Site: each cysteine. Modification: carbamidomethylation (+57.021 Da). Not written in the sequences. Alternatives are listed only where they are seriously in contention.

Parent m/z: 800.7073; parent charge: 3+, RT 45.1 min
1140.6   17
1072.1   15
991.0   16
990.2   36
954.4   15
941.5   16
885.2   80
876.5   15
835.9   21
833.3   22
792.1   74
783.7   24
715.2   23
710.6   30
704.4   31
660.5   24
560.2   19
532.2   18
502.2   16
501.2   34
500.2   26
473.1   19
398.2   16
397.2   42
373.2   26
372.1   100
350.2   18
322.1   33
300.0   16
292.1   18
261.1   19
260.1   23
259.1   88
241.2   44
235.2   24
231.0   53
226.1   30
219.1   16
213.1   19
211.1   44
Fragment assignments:
372.1 → y3
500.2 → y4
704.4 → y6
833.3 → y7
792.1 → y13++
885.2 → y14++
941.5 → y15++
990.2 → y16++
259.1 → b2
501.2 → b4-H2O
231.0 → a2
660.5 → y16+++ or y11++
710.6 → y12++ or b11-H2O++
373.2 → y3 isotope
Proposed sequence: EEYPLWYVDNEEEGFKPQK
Estimated confidence: 0.99
Chemical formula: C111H154N24O36; Calculated mass: 2399.0958 Da; Mass error: +1.8 ppm; Intensity explained: 52%; Bonds covered: 9 of 18; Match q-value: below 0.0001; Taxon: Bacillus subtilis; Order not shown by the fragments: Y7-E12, G14-F15, P17-K19

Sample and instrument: Source organism: Bacillus subtilis subsp. subtilis NCIB 3610 = ATCC 6051 = DSM 10. Conditions of this sample: strain: NCIB 3610; material: pellicle biofilm cells; time: 28 h. Digestion enzyme: trypsin. Fragmentation mode: HCD. Low-resolution MS/MS; allow 0.5 m/z on fragment masses.